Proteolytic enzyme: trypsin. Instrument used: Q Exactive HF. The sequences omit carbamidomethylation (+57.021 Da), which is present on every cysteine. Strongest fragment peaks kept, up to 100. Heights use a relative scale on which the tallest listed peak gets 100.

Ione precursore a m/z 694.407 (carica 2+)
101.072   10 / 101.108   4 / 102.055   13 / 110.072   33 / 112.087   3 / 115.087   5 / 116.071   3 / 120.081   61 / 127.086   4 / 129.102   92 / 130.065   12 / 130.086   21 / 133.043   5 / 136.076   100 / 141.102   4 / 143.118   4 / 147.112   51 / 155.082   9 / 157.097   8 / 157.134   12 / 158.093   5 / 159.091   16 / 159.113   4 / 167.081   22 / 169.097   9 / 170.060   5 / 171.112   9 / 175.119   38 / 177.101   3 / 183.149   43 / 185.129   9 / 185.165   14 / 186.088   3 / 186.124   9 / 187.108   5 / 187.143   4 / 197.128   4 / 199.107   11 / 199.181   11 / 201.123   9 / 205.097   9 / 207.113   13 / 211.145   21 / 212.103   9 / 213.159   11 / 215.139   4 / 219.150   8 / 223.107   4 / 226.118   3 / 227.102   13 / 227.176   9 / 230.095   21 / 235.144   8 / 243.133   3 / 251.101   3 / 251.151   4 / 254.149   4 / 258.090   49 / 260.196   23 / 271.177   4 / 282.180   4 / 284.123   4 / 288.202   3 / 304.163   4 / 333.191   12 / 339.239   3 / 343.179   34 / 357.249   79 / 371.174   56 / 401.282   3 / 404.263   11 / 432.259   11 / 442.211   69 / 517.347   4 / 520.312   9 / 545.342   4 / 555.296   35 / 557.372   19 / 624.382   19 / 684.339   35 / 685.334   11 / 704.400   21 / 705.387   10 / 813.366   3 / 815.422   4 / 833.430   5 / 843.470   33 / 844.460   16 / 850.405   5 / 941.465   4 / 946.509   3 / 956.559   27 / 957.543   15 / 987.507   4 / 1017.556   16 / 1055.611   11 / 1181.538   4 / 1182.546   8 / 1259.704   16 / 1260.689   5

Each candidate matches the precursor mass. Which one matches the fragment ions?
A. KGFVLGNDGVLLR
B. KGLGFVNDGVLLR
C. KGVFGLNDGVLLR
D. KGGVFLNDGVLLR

A, KGFVLGNDGVLLR.

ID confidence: secure
Annotated peaks:
175.119: y1
288.202: y2
401.282: y3
557.372: y5
843.470: y8
956.559: y9
1055.611: y10
1259.704: y12
186.124: b2
333.191: b3
432.259: b4
545.342: b5
987.507: b10
158.093: y1-NH3
271.177: y2-NH3
169.097: b2-NH3
101.108: a1
404.263: a4
517.347: a5
112.087: imm(R-NH3)
120.081: imm(F)